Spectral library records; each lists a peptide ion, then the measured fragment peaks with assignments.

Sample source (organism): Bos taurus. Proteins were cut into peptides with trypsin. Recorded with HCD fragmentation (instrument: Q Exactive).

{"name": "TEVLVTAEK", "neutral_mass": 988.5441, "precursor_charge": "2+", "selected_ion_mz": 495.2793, "m_z": [140.070,143.118,147.113,157.134,159.076,171.112,173.129,175.119,183.075,183.113,185.056,185.092,185.129,185.165,199.180,200.104,201.123,203.067,203.103,212.103,213.033,213.160,217.548,218.150,231.097,233.165,237.123,240.098,246.181,258.143,262.140,276.155,330.166,347.192,365.220,379.213,409.207,448.239,478.228,478.304,487.259,547.311,589.332,591.309,607.350,609.304,617.322,660.390,676.345,704.391,717.389,718.377,728.297,735.402,756.367,757.416,759.465,762.389,775.407,776.414,791.425,805.390,875.474,876.429], "I": [0.17,0.12,0.66,0.15,0.09,0.09,0.24,0.18,0.19,0.09,0.18,0.13,0.12,0.27,0.10,0.19,0.29,0.09,0.89,0.10,0.15,0.19,0.27,0.21,1.00,0.11,0.10,0.16,0.10,0.08,0.12,0.10,0.21,0.16,0.21,0.53,0.10,0.36,0.24,0.10,0.57,0.34,0.08,0.25,0.17,0.12,0.09,0.59,0.09,0.13,0.15,0.12,0.12,0.19,0.11,0.17,0.98,0.12,0.12,0.13,0.74,0.20,0.09,0.18], "annotation": ["","","y1+","","","","","","","","","","","","","","","","a2+","","","","","","b2+","","","","","y2-H2O+","","y2+","b3+","y3+","","","","y4+","","","","y5+","","","","","","y6+","","","","","","","","","y7+","","","","","","",""]}
Reliability: 0.99